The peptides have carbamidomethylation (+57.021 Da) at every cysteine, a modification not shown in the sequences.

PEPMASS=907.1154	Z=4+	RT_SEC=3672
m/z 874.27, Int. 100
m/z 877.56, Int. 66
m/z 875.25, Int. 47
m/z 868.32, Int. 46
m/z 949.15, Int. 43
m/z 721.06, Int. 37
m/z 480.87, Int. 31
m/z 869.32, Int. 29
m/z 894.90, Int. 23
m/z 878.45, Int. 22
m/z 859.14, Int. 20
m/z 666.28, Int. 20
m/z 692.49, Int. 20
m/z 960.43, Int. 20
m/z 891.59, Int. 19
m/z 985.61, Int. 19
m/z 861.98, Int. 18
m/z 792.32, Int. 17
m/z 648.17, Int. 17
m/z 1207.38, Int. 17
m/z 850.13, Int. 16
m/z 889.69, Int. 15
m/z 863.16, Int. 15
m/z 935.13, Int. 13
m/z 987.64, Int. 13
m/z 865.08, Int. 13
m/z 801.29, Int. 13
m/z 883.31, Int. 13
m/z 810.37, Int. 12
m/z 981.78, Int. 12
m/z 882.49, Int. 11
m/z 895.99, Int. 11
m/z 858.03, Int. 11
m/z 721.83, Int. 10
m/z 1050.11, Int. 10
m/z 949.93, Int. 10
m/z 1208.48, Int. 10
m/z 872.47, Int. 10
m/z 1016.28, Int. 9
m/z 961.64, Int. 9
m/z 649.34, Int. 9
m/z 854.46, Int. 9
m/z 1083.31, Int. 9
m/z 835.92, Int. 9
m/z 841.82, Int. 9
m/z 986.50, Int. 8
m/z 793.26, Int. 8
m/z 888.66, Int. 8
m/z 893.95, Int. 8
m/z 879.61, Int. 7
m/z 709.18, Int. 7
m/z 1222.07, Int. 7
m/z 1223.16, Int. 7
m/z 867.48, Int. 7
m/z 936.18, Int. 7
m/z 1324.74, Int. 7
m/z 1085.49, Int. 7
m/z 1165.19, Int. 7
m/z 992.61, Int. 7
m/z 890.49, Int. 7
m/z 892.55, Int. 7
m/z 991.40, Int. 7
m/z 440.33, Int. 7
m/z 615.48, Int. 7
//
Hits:
- NSAYTEPGDSCVDMETDPSEGPGPGDPAGGGT[Phospho]PPAR: 90%
PTMs: phosphorylation on T32
Theoretical neutral mass: 3624.4294 Da
Explained intensity: 33%
Bond coverage: 10 of 35
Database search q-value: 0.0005
Protein's organism: Mus musculus
Neutral mass: 3624.432 Da
Stretches of unproven order: N1-E6, P7-M14, E15-T16, P18-E20, P22-G23, P24-D26, P27-A28, G29-T32, P33-R36
Peak identities: [(877.56, "y19^2+"), (868.32, "y19-18^2+"), (721.06, "y16^2+"), (480.87, "y10^2+"), (666.28, "b6"), (692.49, "y15^2+"), (960.43, "y10"), (985.61, "y21^2+ or b18^2+"), (792.32, "y8"), (648.17, "b6-18"), (935.13, "y20^2+"), (1050.11, "y22^2+"), (649.34, "b6-18 iso1"), (793.26, "y8 iso1"), (440.33, "y4"), (615.48, "y13^2+")]

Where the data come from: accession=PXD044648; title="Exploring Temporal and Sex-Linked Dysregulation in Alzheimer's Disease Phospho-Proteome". The analysed material came from Mus musculus. Conditions of this sample: material: hippocampus; time: 9 months of age; extract: TiO2-enriched phosphopeptides. Protease used: trypsin. Fragmentation was carried out by CID, with LTQ Orbitrap Elite as the instrument. Fragment masses are of low resolution, good to about 0.5 m/z.